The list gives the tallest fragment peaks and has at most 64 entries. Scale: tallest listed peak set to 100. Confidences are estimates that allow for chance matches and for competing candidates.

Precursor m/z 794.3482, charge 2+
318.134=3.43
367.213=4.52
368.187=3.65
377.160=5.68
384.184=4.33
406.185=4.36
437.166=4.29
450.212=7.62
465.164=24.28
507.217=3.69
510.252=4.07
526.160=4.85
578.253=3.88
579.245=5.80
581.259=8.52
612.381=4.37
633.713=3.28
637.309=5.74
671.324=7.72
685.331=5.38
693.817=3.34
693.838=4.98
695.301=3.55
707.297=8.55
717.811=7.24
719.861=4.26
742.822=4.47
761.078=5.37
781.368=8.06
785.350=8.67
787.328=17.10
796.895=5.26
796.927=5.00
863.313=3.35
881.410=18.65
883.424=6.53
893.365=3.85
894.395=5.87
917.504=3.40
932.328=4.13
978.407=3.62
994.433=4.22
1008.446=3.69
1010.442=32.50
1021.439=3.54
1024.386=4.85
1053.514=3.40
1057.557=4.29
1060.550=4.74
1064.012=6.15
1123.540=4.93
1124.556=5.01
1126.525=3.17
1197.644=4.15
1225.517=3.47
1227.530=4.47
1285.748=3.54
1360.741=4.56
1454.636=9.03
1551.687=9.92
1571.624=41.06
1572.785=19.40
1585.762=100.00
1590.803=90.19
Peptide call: DSDFLEK(cm)NMSTDK
How sure: 0.75
Alternative assignments: another sequence or form [0.25]
Ions assigned:
450.212,y4
465.164,b4
578.253,b5
581.259,y5
695.301,y6
707.297,b6
785.350,precursor-H2O++
881.410,y7
1010.442,y8
1123.540,y9
1225.517,b10
1454.636,y12-H2O

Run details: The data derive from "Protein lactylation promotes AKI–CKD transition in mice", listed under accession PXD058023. Organism: Mus musculus. Sample conditions: material: kidney. Proteolytic enzyme: trypsin. Instrument: timsTOF Pro. Peaks come from MaxQuant's processed lists, in which most multiply charged fragments are given as 1+.